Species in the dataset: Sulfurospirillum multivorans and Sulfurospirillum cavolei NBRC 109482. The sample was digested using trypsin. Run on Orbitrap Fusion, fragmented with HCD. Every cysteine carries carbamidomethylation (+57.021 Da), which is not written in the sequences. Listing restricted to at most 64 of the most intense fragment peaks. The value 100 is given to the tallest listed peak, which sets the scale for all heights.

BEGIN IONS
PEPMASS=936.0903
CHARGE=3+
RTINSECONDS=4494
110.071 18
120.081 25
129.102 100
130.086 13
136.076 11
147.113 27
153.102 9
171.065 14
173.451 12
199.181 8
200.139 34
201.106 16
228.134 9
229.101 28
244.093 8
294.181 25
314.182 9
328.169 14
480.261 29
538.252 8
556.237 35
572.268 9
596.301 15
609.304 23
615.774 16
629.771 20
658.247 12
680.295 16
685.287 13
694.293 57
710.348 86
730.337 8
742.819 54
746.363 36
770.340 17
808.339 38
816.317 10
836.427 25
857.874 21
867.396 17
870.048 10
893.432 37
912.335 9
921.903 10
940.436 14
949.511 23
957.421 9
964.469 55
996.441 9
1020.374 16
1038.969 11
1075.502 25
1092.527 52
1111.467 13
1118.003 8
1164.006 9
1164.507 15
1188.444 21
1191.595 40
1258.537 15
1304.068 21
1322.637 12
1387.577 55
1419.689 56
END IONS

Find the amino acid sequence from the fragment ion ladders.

A neutral mass of 2805.249 Da follows from the precursor at m/z 936.0903 with charge 3+.

Series: y; read from: C-terminus; start: water plus a proton (19.018):
y1 147.113: +128.095 = K
y2 294.181: +147.068 = F
y3 480.261: +186.080 = W
y4 609.304: +129.043 = E
y5 746.363: +137.059 = H
y6 893.432: +147.069 = F
y7 964.469: +71.037 = A
y8 1092.527: +128.058 = Q
y9 1191.595: +99.068 = V
y10 1322.637: +131.042 = M
y11 1419.689: +97.052 = P
The last y ion falls 1386.57 short of MH+, which corresponds to a gap, not read here

b series, N-terminal residue first, counted from a proton (1.007):
b2 200.139: +199.132 = possibly A + K
b3 314.182: +114.043 = N
b5 572.268: +258.086 = maybe E + E
b7 730.337: +158.069 = possibly A + S, or G + T
b8 867.396: +137.059 = H
b9 996.441: +129.045 = E
b10 1111.467: +115.026 = D
b11 1258.537: +147.070 = F
b12 1387.577: +129.040 = E

Putting the steps together: <199.132>N<258.086><158.069>HEDFEPMVQAFHEWFK. This is not a full sequence.

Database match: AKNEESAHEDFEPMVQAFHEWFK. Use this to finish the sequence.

The gap of 199.132 is AK, calculated 199.132.
The gap of 258.086 is EE, calculated 258.085.
The gap of 158.069 is SA, calculated 158.069.
The peptide's calculated mass is 2805.249 Da.

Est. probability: 0.99
Explained peaks:
H immonium: 110.071
F immonium: 120.081
y1-H2O: 129.102
y1-NH3: 130.086
y1: 147.113
b2: 200.139
internal-PM-CO: 201.106
internal-VQ: 228.134
internal-PM: 229.101
internal-NE: 244.093
y2: 294.181
b3: 314.182
internal-PMV: 328.169
y3: 480.261
y8-NH3 2+: 538.252
b10 2+: 556.237
b5: 572.268
y9 2+: 596.301
y4: 609.304
b11 2+: 629.771
b12-H2O 2+: 685.287
b12 2+: 694.293
y11 2+: 710.348
b7: 730.337
b13 2+: 742.819
y5: 746.363
b14 2+: 808.339
b15 2+: 857.874
b8: 867.396
y6: 893.432
b16 2+: 921.903
b17 2+: 957.421
y7: 964.469
b9: 996.441
y16 2+: 1038.969
y8-NH3: 1075.502
y8: 1092.527
b10: 1111.467
y18 2+: 1118.003
b20 2+: 1164.006
b20 2+ iso1: 1164.507
y9: 1191.595
b11: 1258.537
y21 2+: 1304.068
y10: 1322.637
b12: 1387.577
y11: 1419.689